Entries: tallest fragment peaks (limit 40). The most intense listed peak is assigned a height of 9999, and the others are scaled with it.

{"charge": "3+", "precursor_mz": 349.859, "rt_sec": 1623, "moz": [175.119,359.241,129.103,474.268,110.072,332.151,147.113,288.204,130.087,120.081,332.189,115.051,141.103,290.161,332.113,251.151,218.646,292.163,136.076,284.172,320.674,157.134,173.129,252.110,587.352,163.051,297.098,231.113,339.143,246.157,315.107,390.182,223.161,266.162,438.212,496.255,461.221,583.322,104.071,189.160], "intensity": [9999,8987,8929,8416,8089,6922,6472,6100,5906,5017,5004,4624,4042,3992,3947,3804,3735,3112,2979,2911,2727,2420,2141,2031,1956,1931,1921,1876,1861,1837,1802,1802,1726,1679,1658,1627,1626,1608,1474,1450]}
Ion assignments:
- 175.119: y1
- 231.113: b3 2+
- 288.204: y2
- 359.241: y3
- 390.182: b2
- 461.221: b3
- 474.268: y4
- 587.352: y5
Peptide: M(ox)K(gg)ALDAIR (near certain, 99%)
PTMs: oxidation on M1 and a diglycine remnant of ubiquitin on K2; Calculated monoisotopic mass: 1046.5543 Da; Matched intensity: 27%; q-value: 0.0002; Protein match: Protein C1orf43 (C1orf43, Q9BWL3); Residues: 104-111; Organism: Homo sapiens; Precursor neutral mass: 1046.555 Da

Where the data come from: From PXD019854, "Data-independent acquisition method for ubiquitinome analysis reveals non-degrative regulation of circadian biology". Sample source (organism): Homo sapiens. Sample conditions: strain: U2OS; material: cells; treatment: MG132 (proteasome inhibitor); dose: 10 µM; time: 4 h; medium: DMEM with 10% fetal bovine serum; extract: diGly (K-ε-GG) antibody enrichment; fraction: pool P1. Enzyme used for proteolysis: trypsin. Note that the data were acquired on Q Exactive with HCD fragmentation.